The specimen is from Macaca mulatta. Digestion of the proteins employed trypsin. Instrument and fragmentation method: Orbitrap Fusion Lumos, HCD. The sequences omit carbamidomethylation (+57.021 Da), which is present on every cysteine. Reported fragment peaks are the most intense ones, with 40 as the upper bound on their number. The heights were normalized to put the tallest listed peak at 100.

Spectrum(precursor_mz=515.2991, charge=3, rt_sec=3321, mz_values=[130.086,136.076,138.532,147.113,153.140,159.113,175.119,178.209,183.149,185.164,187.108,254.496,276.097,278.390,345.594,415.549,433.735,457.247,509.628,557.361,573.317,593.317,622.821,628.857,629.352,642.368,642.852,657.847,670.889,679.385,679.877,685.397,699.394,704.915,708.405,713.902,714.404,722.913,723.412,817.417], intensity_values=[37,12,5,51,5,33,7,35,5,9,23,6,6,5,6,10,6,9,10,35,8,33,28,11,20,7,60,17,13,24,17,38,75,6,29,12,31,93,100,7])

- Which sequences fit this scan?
  VSEDLRSRIEVLK
Estimated confidence: 0.99
Not ruled out: none

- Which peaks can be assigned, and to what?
  723.412 (y_12^2 isotope) | 722.913 (y_12^2) | 699.394 (b_12^2) | 642.852 (b_11^2) | 147.113 (y_1) | 130.086 (y_1-NH3) | 557.361 (y_9^2) | 593.317 (b_10^2) | 159.113 (a_2) | 714.404 (y_12-NH3^2) | 187.108 (b_2) | 670.889 (y_11-NH3^2) | 713.902 (y_12-H2O^2) | 509.628 (p-NH3^3)

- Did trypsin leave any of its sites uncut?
  Missed sites: 2, after R6 and R8.

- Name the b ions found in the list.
  b2, b10, b11 and b12.

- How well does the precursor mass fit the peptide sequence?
  m/z calculated: 515.2983. Resulting error: +1.6 ppm.

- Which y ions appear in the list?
  y1, y9 and y12.